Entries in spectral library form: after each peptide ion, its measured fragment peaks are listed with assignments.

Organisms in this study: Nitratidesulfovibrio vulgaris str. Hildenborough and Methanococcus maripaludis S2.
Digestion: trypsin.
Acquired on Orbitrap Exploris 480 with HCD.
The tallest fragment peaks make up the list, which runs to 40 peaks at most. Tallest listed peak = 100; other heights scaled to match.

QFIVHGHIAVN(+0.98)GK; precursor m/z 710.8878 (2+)
110.071	12 "Imm-H"
129.102	26 "y1-H2O"
147.113	11 "y1"
204.135	33 "y2"
248.139	17 "a2"
258.124	10 "b2-H2O"
272.176	10
276.135	25 "b2"
300.171	40
319.162	32 "y3"
389.219	24 "b3"
418.232	12 "y4"
432.258	20
456.256	12
467.249	16 "y9²⁺"
489.267	18 "y5"
493.767	10 "b9-NH3²⁺"
504.784	65
516.783	9 "y10²⁺"
561.327	22
573.329	8 "y11²⁺"
646.860	19 "y12²⁺"
675.382	10
693.377	14
701.887	58 "p-H2O²⁺"
702.380	100 "p-NH3²⁺"
774.434	11
796.434	34 "y8"
802.404	11 "b7-NH3"
880.468	15
915.488	15 "b8-NH3"
932.516	10 "b8"
933.495	48 "y9"
986.527	11 "b9-NH3"
989.556	9
1008.561	56
1032.561	24 "y10"
1085.596	11 "b10-NH3"
1145.646	15 "y11"
1200.616	12 "b11-NH3"
Certainty: 0.99

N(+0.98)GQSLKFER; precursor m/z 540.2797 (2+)
101.071	17 "Imm-Q"
129.102	63
130.087	12
147.113	20
173.056	13 "b2"
175.119	31 "y1"
186.124	28
190.083	20
260.198	9
283.103	8 "b3-H2O"
301.113	21 "b3"
304.163	11 "y2"
370.137	11 "b4-H2O"
388.149	12 "b4"
390.224	16 "y6²⁺"
445.250	24 "y7-H2O²⁺"
445.742	32 "y7-NH3²⁺"
451.230	54 "y3"
454.254	14 "y7²⁺"
474.252	14 "y8-NH3²⁺"
475.758	15
482.765	71 "y8²⁺"
522.760	9
523.255	9
530.802	8
531.278	55 "p-H2O²⁺"
531.768	78 "p-NH3²⁺"
579.326	74 "y4"
663.346	16
689.362	10
692.411	47 "y5"
723.416	7
779.443	100 "y6"
818.419	9
819.419	17
853.452	11
865.443	29
932.499	9
949.513	13
950.512	49
Certainty: 0.99